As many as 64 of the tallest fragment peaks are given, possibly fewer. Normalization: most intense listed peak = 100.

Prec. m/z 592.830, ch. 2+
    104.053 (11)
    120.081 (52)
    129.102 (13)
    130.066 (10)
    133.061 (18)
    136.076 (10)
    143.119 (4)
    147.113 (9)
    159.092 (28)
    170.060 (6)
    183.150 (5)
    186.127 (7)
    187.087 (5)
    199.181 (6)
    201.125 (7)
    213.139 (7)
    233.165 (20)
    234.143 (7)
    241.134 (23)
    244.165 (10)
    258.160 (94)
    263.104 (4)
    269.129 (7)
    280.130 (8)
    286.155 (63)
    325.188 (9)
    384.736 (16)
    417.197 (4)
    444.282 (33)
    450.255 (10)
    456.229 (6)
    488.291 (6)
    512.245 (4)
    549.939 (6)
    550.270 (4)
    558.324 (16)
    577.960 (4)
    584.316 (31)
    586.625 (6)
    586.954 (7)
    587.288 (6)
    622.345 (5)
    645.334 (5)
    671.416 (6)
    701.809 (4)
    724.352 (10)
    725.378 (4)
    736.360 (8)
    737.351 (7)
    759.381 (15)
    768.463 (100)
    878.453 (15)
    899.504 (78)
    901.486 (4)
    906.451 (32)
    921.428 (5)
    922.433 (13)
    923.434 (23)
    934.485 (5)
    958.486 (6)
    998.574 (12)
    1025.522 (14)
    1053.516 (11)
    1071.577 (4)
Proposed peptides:
1. WVMPINPISK | near certain
Formula: C56H89N13O13S | Share of listed intensity explained: 58% | Source protein: Alpha amylase catalytic region (Celly_2422, F0RHH3) | Location: 79-88 | Measured neutral mass: 1183.645 Da | Stretches of unproven order: P7-I8
What each peak is:
    104.053 (11) [immonium M]
    120.081 (52) [?]
    129.102 (13) [y1-H2O]
    130.066 (10) [?]
    133.061 (18) [?]
    136.076 (10) [?]
    143.119 (4) [?]
    147.113 (9) [y1]
    159.092 (28) [immonium W]
    170.060 (6) [?]
    183.150 (5) [?]
    186.127 (7) [?]
    187.087 (5) [?]
    199.181 (6) [?]
    201.125 (7) [int(IS)]
    213.139 (7) [?]
    233.165 (20) [?]
    234.143 (7) [y2]
    241.134 (23) [?]
    244.165 (10) [?]
    258.160 (94) [a2]
    263.104 (4) [?]
    269.129 (7) [?]
    280.130 (8) [?]
    286.155 (63) [b2]
    325.188 (9) [int(PIN)]
    384.736 (16) [y7^2]
    417.197 (4) [b3]
    444.282 (33) [y4]
    450.255 (10) [y8^2]
    456.229 (6) [int(MPIN)]
    488.291 (6) [?]
    512.245 (4) [?]
    549.939 (6) [?]
    550.270 (4) [?]
    558.324 (16) [y5]
    577.960 (4) [?]
    584.316 (31) [precursor-NH3^2]
    586.625 (6) [?]
    586.954 (7) [?]
    587.288 (6) [?]
    622.345 (5) [?]
    645.334 (5) [?]
    671.416 (6) [y6]
    701.809 (4) [?]
    724.352 (10) [b6-NH3]
    725.378 (4) [?]
    736.360 (8) [?]
    737.351 (7) [?]
    759.381 (15) [?]
    768.463 (100) [y7]
    878.453 (15) [?]
    899.504 (78) [y8]
    901.486 (4) [?]
    906.451 (32) [?]
    921.428 (5) [?]
    922.433 (13) [?]
    923.434 (23) [?]
    934.485 (5) [b8-NH3]
    958.486 (6) [?]
    998.574 (12) [y9]
    1025.522 (14) [?]
    1053.516 (11) [?]
    1071.577 (4) [?]

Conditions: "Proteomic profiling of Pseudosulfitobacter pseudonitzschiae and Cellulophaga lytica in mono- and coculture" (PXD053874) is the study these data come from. Species in the dataset: Cellulophaga lytica and Pseudosulfitobacter pseudonitzschiae. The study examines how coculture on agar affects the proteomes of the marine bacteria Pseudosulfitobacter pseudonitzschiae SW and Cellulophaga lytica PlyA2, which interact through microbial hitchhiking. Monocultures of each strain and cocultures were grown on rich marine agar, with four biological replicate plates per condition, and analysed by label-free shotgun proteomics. The sample: material: cells from agar colonies; medium: RMAR agar (1.2% agar). The enzyme used for digestion was trypsin. Instrument: Orbitrap Exploris 480; fragmentation: HCD.